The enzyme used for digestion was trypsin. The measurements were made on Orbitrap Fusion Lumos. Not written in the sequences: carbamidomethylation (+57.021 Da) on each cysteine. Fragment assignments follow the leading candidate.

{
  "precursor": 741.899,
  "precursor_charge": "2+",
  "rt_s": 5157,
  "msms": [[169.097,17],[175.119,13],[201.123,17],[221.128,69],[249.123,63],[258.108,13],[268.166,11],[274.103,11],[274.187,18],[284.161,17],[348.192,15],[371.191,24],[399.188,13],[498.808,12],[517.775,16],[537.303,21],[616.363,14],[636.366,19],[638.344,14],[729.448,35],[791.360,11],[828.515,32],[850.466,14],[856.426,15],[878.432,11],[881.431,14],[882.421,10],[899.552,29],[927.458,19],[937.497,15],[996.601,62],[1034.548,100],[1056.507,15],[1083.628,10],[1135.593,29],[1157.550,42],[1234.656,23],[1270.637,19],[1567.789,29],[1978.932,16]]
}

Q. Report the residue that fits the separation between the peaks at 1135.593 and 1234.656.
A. It works out to 99.063, which fits valine (V) (residue mass 99.068).

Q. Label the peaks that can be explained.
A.
ion	m/z
y5	537.303
y6 +V	636.366
y8 +DV	850.466
y9 +S	937.497
y10 +P	1034.548
y10++	517.775
y11 +T	1135.593
y12 +V	1234.656
b2 +TF	249.123
b3 +V	348.192
a2	221.128
int(VT)	201.123
int(DVVG)	371.191
int(PSDV)	399.188

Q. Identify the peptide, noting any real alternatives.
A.
1. TFVTPSDVVGGIYK (0.99)